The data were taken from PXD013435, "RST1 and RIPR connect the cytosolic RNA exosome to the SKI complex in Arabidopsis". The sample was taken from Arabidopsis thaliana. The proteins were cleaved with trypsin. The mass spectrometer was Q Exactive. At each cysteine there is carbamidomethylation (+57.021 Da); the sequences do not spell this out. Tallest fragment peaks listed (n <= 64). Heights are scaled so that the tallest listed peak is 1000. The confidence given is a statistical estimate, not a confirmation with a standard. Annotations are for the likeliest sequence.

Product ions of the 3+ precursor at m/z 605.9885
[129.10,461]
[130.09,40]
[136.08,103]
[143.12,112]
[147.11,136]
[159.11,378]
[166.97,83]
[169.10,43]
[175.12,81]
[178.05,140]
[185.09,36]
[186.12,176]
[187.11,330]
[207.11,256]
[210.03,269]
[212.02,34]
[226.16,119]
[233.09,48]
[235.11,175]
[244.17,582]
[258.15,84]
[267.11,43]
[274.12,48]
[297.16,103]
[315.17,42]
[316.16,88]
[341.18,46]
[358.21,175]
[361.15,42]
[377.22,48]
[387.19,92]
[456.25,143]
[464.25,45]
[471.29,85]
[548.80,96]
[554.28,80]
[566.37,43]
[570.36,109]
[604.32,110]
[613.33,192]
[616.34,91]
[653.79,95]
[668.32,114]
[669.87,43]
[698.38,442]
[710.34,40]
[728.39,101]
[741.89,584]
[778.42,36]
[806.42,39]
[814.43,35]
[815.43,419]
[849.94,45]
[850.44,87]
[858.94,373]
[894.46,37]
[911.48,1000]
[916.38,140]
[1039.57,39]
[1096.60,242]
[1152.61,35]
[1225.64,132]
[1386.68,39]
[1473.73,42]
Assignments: 129.10 -> y1-18, 130.09 -> y1-17, 147.11 -> y1, 159.11 -> a2, 169.10 -> b2-18, 186.12 -> internal GK, 187.11 -> b2, 207.11 -> internal SF-28, 226.16 -> y2-18, 235.11 -> internal SF, 244.17 -> y2, 258.15 -> internal SGI, 297.16 -> internal EGK-18, 315.17 -> internal EGK, 316.16 -> b3-18, 341.18 -> y3-17, 358.21 -> y3, 387.19 -> internal SGIE, 456.25 -> y8^2, 471.29 -> y4, 548.80 -> y10^2, 554.28 -> internal PEDVL, 570.36 -> y5, 604.32 -> y11-18^2, 613.33 -> y11^2, 668.32 -> internal PEDVLN, 669.87 -> y12^2, 698.38 -> y13^2, 741.89 -> y14^2, 806.42 -> y15-18^2, 814.43 -> y7, 815.43 -> y15^2, 849.94 -> y16-18^2, 850.44 -> y16-17^2, 858.94 -> y16^2, 894.46 -> y8-17, 911.48 -> y8, 1039.57 -> y9, 1096.60 -> y10, 1225.64 -> y11
Likeliest peptide: VSFSGIEGKPEDVLNPK (0.99)
Calculated mass: 1814.9414 Da; Error: +1.2 ppm; Matched intensity: 81%; Cleavages seen: 15 of 16; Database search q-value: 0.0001; Observed mass: 1814.944 Da; Order not fixed by the main ion series: E11-D12